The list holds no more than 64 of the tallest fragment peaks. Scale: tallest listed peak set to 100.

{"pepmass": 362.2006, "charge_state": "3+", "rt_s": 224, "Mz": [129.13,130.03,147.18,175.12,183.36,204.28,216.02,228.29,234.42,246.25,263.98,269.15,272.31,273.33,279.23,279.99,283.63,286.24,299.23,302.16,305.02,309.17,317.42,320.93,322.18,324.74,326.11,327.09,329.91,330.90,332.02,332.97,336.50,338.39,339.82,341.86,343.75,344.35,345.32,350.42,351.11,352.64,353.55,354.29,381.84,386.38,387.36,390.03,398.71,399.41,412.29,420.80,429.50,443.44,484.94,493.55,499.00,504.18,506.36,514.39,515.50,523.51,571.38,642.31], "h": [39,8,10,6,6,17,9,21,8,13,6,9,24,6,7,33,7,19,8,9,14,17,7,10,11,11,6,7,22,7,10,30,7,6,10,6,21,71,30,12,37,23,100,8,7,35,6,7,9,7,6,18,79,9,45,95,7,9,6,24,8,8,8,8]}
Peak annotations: [(493.55, "y8++"), (429.50, "y7++"), (386.38, "y3"), (272.31, "y2"), (514.39, "y4"), (228.29, "b2"), (286.24, "b5++"), (350.42, "b6++"), (443.44, "b4"), (642.31, "y5"), (515.50, "y4 isotope"), (571.38, "b5"), (387.36, "y3 isotope"), (175.12, "y1")]
Sequence: VKSQQQNPR
Match probability: 0.99
Other contenders: none
Mass error: +1.3 ppm
Share of listed intensity explained: 31%
Precursor neutral mass: 1083.580 Da

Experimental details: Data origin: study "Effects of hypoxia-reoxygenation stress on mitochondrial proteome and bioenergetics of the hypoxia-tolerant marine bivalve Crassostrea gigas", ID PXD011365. The sample was sourced from Magallana gigas. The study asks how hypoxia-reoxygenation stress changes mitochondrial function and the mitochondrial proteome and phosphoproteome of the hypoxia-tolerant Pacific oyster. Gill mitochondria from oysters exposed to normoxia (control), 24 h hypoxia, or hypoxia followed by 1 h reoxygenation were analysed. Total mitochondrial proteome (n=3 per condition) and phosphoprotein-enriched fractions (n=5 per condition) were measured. Recorded for this sample: material: gill mitochondria. Protein cleavage by trypsin. Fragmentation method: CID. Fragments were measured at unit resolution, so match them within 0.5 m/z.